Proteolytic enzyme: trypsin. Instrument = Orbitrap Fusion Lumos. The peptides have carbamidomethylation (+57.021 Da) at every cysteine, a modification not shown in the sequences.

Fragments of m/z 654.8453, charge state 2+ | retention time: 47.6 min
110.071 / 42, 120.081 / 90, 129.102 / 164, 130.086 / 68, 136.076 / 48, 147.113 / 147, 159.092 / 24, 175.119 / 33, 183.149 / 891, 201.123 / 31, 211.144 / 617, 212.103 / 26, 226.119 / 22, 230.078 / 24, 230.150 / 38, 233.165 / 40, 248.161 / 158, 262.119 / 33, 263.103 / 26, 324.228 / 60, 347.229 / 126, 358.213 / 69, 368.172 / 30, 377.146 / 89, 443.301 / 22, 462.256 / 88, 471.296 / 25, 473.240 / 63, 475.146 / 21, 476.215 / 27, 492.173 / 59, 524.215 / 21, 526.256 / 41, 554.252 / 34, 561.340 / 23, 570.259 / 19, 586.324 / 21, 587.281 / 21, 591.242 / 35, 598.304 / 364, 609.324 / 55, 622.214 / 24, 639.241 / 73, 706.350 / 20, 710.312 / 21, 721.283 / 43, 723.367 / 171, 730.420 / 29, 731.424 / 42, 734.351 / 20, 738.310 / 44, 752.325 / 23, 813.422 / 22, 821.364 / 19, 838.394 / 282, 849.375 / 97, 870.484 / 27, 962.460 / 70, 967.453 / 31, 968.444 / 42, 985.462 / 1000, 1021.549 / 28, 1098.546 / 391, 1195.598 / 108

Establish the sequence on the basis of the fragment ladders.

Precursor (2+) at m/z 654.8453: neutral mass 1307.676 Da.

The y ladder begins at 19.018 (water plus a proton) and is read from the C-terminus:
y1 147.113: +128.095 = K
y2 248.161: +101.048 = T
y3 347.229: +99.068 = V
y4 462.256: +115.027 = D
y5 609.324: +147.068 = F
y6 723.367: +114.043 = N
y7 838.394: +115.027 = D
y8 985.462: +147.068 = F
y9 1098.546: +113.084 = L/I
y10 1195.598: +97.052 = P
Last y -> MH+ (whole peptide): 113.09 = L/I

The b series goes from the N-terminus, and its starting value is a proton (1.007):
b2 211.144: +210.137 = a gap that fits L/I + P (order open)
b3 324.228: +113.084 = L/I
b4 471.296: +147.068 = F
b5 586.324: +115.028 = D
b(n) 962.460: +376.136 = an open gap
Spacing between the final b ion and MH+ minus water: 328.21 = an open gap

The peptide assignment is LPIFDNFDVTK, for which the calculated mass is 1307.676 Da. These steps cannot tell L from I.

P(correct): 0.99
Peak identities: 120.081 (Imm-F), 129.102 (y1-H2O), 130.086 (y1-NH3), 147.113 (y1), 183.149 (a2), 201.123 (VT internal), 211.144 (b2), 230.078 (DN internal), 230.150 (y2-H2O), 248.161 (y2), 262.119 (NF internal), 263.103 (FD internal), 324.228 (b3), 347.229 (y3), 358.213 (PIF internal), 377.146 (FDN internal), 443.301 (a4), 462.256 (y4), 471.296 (b4), 473.240 (PIFD internal), 476.215 (NFDV internal), 492.173 (DNFD internal), 524.215 (FDNF internal), 586.324 (b5), 587.281 (PIFDN internal), 598.304 (y10²⁺), 609.324 (y5), 723.367 (y6), 734.351 (PIFDNF internal), 821.364 (y7-NH3), 838.394 (y7), 962.460 (b8), 967.453 (y8-H2O), 968.444 (y8-NH3), 985.462 (y8), 1098.546 (y9), 1195.598 (y10)